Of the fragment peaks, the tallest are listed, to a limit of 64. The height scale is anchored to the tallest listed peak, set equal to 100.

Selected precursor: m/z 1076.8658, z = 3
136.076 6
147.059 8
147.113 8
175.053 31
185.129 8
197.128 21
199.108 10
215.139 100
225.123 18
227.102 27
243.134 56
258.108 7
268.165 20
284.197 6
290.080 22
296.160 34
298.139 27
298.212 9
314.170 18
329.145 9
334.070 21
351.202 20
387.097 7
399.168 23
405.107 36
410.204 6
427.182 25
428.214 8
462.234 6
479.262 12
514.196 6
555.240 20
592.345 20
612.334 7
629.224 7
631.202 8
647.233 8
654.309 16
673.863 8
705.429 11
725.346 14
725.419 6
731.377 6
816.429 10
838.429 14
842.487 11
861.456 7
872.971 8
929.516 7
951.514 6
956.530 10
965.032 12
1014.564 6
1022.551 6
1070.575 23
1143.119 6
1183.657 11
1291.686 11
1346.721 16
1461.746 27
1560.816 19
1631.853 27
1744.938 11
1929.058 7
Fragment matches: {"immonium Y": 136.08, "internal-AC-CO": 147.06, "y(1)": 147.11, "internal-AC": 175.05, "internal-LA": 185.13, "internal-PE-CO": 199.11, "a(2)": 215.14, "b(2)-H2O": 225.12, "internal-PE": 227.10, "b(2)": 243.13, "internal-EQ": 258.11, "internal-VAL": 284.20, "internal-ACD": 290.08, "b(3)-H2O": 296.16, "internal-PEA": 298.14, "internal-ALL": 298.21, "b(3)": 314.17, "internal-AEQ": 329.15, "internal-CDD": 334.07, "y(3)": 351.20, "b(4)-H2O": 399.17, "internal-ACDD": 405.11, "internal-PEAE": 427.18, "internal-AEQV": 428.21, "y(4)-NH3": 462.23, "y(4)": 479.26, "b(5)-H2O": 514.20, "internal-PEAEQ": 555.24, "y(5)": 592.35, "b(6)-H2O": 629.22, "b(6)": 647.23, "internal-PEAEQV": 654.31, "y(11)++": 673.86, "y(6)": 705.43, "y(12)++": 731.38, "y(14)++": 816.43, "y(7)": 842.49, "y(15)++": 872.97, "y(16)++": 929.52, "y(8)": 956.53, "y(17)++": 965.03, "y(18)++": 1014.56, "y(9)": 1070.58, "y(20)++": 1143.12, "y(10)": 1183.66, "y(23)++": 1291.69, "y(11)": 1346.72, "y(12)": 1461.75, "y(13)": 1560.82, "y(14)": 1631.85, "y(15)": 1744.94, "y(17)": 1929.06}
Peptide: ELACDDPEAEQVALLAVDYLNNHLLQGFK
Reliability: near certain
Close rivals: nothing close
Mods: none
Intensity explained: 88%
Cleavages seen: 21 of 28
Protein match: Alpha-2-HS-glycoprotein (Ahsg, P29699)
Species: Mus musculus
Residues whose order the peaks leave open: E1-L2, C4-D6, P7-A9, E10-Q11, G27-F28

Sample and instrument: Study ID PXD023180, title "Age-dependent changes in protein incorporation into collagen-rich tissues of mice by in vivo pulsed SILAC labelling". The specimen is from Mus musculus. Sample conditions: treatment: pulsed SILAC heavy lysine diet. Digestion protease: trypsin. Which fragmentation method? HCD.